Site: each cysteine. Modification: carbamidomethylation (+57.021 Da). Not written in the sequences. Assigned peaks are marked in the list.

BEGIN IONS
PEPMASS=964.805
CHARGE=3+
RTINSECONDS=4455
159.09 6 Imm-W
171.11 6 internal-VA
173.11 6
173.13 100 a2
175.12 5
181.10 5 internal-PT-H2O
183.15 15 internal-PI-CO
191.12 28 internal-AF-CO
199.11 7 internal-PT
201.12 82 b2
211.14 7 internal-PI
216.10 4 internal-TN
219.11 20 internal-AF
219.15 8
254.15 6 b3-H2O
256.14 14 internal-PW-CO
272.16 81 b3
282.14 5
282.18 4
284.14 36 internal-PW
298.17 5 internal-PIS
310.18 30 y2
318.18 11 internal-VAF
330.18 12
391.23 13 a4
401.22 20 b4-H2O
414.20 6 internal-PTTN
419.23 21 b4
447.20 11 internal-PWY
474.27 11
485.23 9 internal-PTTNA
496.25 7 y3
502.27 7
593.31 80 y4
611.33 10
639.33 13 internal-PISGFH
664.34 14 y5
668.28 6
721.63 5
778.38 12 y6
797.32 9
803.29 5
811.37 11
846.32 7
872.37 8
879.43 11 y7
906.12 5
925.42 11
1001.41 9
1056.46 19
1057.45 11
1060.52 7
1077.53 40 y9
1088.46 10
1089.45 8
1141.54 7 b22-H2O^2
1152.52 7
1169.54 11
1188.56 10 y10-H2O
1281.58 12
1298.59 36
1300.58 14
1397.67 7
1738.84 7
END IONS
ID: TVAFVPISGFHGDNMLEPTTNAPWYK (good, 90%)
Theoretical neutral mass: 2891.3953 Da; Matched intensity: 72%; Bonds covered: 10 of 25; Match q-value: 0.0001; Protein: Elongation factor 1-alpha (A0A6B9ESN0); Position in protein: 141-166; Organism: Madurella mycetomatis; Measured neutral mass: 2891.393 Da

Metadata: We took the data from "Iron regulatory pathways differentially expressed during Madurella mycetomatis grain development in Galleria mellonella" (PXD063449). The sample is from Madurella mycetomatis. The proteins were cleaved with trypsin. Which instrument and fragmentation? Q Exactive and HCD.